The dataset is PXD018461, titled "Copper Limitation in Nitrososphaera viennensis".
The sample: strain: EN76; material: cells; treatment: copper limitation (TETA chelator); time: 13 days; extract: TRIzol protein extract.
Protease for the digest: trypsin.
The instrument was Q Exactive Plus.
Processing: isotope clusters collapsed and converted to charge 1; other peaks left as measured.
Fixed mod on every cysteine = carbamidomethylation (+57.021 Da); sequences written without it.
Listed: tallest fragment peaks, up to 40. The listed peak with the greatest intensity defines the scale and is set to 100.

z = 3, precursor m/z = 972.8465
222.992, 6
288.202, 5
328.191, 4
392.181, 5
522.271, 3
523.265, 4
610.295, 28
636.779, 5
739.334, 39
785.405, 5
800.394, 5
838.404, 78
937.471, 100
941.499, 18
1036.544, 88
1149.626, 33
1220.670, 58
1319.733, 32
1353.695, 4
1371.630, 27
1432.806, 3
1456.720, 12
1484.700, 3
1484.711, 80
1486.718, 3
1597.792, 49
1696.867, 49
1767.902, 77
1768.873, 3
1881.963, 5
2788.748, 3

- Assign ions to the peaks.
  y4 (523.265) | y5 (610.295) | y6 (739.334) | y7 (838.404) | y8 (937.471) | y9 (1036.544) | y10 (1149.626) | y11 (1220.670) | y12 (1319.733) | y13 (1432.806) | b3 (328.191) | b5 (522.271) | b12 (1371.630) | b13 (1484.711) | b14 (1597.792) | b15 (1696.867) | b16 (1767.902) | a13 (1456.720)

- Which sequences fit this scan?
  VLDGHDVYRSDNLIVALVVVESQYGR (prob. 0.99)

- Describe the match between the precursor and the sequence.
  m/z calculated: 972.8453. Resulting error: +1.2 ppm.

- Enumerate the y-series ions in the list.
  y4, y5, y6, y7, y8, y9, y10, y11, y12 and y13.

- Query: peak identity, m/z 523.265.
  m/z 523.265 is identified as y4, representing the last 4 residues (QYGR), charge 1+.